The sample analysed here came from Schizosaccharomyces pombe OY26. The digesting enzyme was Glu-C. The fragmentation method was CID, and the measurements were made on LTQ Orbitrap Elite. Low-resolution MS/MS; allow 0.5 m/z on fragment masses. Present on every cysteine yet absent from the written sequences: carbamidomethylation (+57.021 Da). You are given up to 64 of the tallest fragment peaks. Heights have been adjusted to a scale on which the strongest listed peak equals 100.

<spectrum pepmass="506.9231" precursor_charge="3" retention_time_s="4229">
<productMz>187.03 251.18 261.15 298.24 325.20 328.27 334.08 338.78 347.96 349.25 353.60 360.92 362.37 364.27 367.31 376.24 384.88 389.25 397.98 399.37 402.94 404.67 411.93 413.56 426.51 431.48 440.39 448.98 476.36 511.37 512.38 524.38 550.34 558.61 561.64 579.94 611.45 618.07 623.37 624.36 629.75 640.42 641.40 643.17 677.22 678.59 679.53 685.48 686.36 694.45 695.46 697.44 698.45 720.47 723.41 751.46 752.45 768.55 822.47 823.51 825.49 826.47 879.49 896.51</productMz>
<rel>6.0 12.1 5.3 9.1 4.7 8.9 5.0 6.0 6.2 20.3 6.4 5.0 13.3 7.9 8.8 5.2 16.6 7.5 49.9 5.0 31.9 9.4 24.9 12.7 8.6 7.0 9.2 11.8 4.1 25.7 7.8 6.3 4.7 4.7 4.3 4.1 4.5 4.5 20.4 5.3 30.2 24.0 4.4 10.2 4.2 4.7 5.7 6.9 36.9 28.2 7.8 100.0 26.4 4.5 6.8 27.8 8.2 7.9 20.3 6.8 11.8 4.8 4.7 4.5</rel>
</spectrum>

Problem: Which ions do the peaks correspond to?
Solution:
y(2)+ +LE	261.15
y(4)+ +LH	511.37
y(5)+ +E	640.42
y(6)+ +G	697.44
y(6)++	349.25
y(7)+ +A	768.55
y(7)++	384.88
y(8)+ +G	825.49
y(8)++	413.56
y(9)+ +A	896.51
y(9)++	448.98
b(5)+	524.38
b(7)+ +VA	694.45
b(8)+ +G	751.46
b(9)+ +A	822.47
b(9)++	411.93
b(10)+ +G	879.49
b(10)++	440.39
b(13)++ +ELH	629.75
b(14)++ +L	686.36
b(8)-H2O++	367.31
b(9)-H2O++	402.94
b(6)+ or y(12)++	623.37
y(4)+ M+1	512.38
y(5)+ M+1	641.40
b(7)+ M+1	695.46
y(6)+ M+1	698.45
b(8)+ M+1	752.45
b(9)+ M+1	823.51
y(8)+ M+1	826.47

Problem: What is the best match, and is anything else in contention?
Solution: SGEHIVAGAGELHLE
Match probability: 0.99

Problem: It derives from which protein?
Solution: Elongation factor 2 (eft201, O14460), residues 525 to 539.

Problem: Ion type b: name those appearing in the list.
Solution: b5, b7, b8, b9, b10, b13 and b14.

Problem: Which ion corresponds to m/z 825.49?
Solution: m/z 825.49 is assigned as y(8)+, that is, the last 8 residues (GAGELHLE), charge 1+.